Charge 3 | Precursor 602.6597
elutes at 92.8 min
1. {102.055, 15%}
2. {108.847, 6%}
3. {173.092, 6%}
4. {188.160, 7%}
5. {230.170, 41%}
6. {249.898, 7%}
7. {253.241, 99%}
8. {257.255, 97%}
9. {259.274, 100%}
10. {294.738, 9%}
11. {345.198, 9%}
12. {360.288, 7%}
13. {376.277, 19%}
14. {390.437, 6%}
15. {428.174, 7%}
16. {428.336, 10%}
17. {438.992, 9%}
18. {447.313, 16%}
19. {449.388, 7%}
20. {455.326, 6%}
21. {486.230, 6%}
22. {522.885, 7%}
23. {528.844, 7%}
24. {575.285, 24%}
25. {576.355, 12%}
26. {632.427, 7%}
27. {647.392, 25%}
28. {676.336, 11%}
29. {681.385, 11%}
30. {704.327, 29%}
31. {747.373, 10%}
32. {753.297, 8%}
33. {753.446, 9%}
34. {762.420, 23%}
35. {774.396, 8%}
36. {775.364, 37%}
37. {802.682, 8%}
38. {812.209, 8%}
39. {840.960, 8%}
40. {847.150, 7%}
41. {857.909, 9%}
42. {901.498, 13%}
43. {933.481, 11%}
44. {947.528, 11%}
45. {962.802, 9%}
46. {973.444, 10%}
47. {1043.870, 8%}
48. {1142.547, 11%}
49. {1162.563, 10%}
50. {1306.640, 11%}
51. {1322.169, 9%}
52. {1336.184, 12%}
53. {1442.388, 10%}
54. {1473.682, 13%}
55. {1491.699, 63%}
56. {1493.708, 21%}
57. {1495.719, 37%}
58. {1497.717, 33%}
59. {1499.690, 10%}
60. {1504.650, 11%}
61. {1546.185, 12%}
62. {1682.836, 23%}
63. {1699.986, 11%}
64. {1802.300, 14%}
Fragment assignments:
* 376.277 = y1
* 447.313 = y2
* 576.355 = y3
* 647.392 = y4
* 762.420 = y5
* 345.198 = b1
* 575.285 = b3
* 704.327 = b4
* 775.364 = b5
* 901.498 = y6-17
* 1142.547 = b8-17
* 676.336 = a4
* 747.373 = a5
* 102.055 = imm E
* 230.170 = intact tag
Ranked matches:
  (tmt)-DTEEALRDAEAK(tmt), confident, 99%
Mods: a TMT 6/10/11-plex tag on the N-terminus and a TMT 6/10/11-plex tag on K12 | Elemental formula: C70[13C]8H130N18[15N]2O28 | Calculated monoisotopic mass: 1804.9573 Da | Mass error: +0.0 ppm | Intensity explained: 26% | Backbone bonds with an ion: 9 of 11 | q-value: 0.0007

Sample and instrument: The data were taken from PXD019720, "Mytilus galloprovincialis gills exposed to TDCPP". Material from Mytilus galloprovincialis was analysed. Conditions of this sample: run type: fraction series; material: gills; mixed conditions: control, solvent control (acetone) and TDCPP 10 µg/L at 7 and 28 days; extract: high pH reversed-phase peptide fraction; fraction: fraction 1. Proteins were cut into peptides with trypsin. Data acquired on LTQ Orbitrap Elite.